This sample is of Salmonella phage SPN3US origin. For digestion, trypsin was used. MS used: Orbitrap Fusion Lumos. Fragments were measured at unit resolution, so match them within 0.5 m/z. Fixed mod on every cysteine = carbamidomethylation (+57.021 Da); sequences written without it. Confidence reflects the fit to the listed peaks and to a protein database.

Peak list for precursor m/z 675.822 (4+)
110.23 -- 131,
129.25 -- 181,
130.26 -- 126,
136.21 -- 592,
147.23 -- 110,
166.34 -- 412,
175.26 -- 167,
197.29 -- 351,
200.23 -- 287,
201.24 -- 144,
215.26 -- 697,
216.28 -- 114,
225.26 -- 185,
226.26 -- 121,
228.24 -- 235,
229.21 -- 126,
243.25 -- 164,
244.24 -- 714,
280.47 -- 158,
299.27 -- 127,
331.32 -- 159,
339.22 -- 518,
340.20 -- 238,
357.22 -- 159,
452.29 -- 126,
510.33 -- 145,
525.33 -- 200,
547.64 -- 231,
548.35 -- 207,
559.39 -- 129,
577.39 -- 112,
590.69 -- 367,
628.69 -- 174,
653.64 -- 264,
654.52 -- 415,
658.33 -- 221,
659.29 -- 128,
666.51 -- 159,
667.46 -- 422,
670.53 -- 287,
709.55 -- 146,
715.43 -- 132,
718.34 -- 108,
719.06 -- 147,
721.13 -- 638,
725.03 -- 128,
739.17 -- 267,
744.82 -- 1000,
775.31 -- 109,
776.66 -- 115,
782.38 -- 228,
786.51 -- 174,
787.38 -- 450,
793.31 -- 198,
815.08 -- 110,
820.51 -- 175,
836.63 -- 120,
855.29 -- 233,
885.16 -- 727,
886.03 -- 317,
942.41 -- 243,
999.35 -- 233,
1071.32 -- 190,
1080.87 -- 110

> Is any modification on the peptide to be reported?
No, none to report.

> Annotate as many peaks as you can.
y1 +R at 175.26 | y2 +R at 331.32 | y2++ at 166.34 | y4 +LD at 559.39 | y11++ at 718.34 | y13++ +VH at 836.63 | y14++ +P at 885.16 | y14+++ at 590.69 | y15++ +N at 942.41 | y16++ +N at 999.35 | y16+++ at 666.51 | y17++ +Y at 1080.87 | y17+++ at 721.13 | y18+++ +A at 744.82 | y19+++ +L at 782.38 | b2 +EI at 243.25 | b3 +N at 357.22 | b3-H2O at 339.22 | b4-H2O at 452.29 | a2 at 215.26 | imm(H) at 110.23 | imm(Y) at 136.21

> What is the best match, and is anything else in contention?
EINLAYNNPVHEPDYQEDLDRR
Match probability: 0.99

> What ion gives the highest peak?
m/z 744.82: y18+++, the last 18 residues (AYNNPVHEPDYQEDLDRR), charge 3+.